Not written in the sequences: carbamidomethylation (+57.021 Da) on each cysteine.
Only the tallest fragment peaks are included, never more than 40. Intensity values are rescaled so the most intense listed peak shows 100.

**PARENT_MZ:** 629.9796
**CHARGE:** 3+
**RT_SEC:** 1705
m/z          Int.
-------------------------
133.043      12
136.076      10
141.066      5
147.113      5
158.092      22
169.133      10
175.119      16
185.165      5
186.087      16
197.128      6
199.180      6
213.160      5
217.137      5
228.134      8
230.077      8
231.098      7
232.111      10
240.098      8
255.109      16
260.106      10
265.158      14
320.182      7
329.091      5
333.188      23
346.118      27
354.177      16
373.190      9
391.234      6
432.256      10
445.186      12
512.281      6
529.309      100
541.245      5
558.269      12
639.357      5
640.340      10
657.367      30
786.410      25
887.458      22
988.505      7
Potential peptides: {"NACVLLNDTTEQPVGTR": "99%"}
Chemical formula: C77H130N24O29S | Calculated mass: 1886.9156 Da | Mass error: +0.7 ppm | Share of listed intensity explained: 86% | Backbone bonds with an ion: 12 of 16 | Neutral mass: 1886.917 Da | Order not shown by the fragments: N1-A2, L6-D8, G15-T16
Annotated peaks:
y5: 529.309
y6: 657.367
b3: 346.118
y7: 786.410
y3: 333.188
a2: 158.092
y8: 887.458
b2: 186.087
y1: 175.119
y5++: 265.158
imm C(cam): 133.043
b5: 558.269
b4: 445.186
internal CV-CO: 232.111
y4: 432.256
internal CV: 260.106
internal PV-CO: 169.133
y6-NH3: 640.340
internal CVL: 373.190
internal LN: 228.134
internal ND: 230.077
internal TE: 231.098
y9: 988.505
y6-H2O++: 320.182
y5-NH3: 512.281
internal PV: 197.128
y6-H2O: 639.357
b5-NH3: 541.245
internal VL: 213.160
b3-NH3: 329.091
internal VL-CO: 185.165

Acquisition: Sample from Aliivibrio salmonicida LFI1238. Protein digestion was performed with trypsin. MS/MS on Q Exactive, fragmentation by HCD.